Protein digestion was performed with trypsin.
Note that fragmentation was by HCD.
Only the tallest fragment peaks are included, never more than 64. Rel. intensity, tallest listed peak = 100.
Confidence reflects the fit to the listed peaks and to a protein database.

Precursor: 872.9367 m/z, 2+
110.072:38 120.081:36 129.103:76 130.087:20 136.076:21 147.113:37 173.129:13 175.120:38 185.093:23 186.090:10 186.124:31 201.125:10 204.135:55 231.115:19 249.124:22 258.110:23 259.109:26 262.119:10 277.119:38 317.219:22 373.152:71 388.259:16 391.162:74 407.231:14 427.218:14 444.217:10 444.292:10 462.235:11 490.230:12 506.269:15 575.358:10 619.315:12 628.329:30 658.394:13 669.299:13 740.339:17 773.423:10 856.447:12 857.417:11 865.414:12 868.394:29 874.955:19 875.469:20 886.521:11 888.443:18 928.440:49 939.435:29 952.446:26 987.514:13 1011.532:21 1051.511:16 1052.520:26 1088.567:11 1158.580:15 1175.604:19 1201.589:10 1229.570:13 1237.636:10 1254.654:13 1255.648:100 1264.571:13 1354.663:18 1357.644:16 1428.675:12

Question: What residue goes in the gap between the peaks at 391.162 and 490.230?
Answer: Delta = 99.068; match: valine (V) (residue mass 99.068).

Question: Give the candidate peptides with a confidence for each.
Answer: EFNVPFHTDAAQALGK
Match confidence: very strong

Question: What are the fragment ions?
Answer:
110.07	imm H
120.08	imm F
129.10	y1-H2O
130.09	y1-NH3
147.11	y1
186.12	y2-H2O
204.14	y2
249.12	a2
258.11	internal-DAA
259.11	b2-H2O
262.12	internal-FN
277.12	b2
317.22	y3
373.15	b3-H2O
388.26	y4
391.16	b3
462.24	a4
490.23	b4
506.27	y10 2+
619.32	y12-H2O 2+
628.33	y12 2+
658.39	y7
669.30	internal-PFHTDA
773.42	y8
856.45	y9-H2O
1011.53	y10
1158.58	y11
1229.57	b11
1237.64	y12-H2O
1255.65	y12
1357.64	b12
1428.68	b13

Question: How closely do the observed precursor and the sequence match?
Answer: The calculated m/z equals 872.9363; accordingly, the error equals +0.5 ppm.

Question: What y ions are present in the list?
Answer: y1, y2, y3, y4, y7, y8, y10, y11 and y12.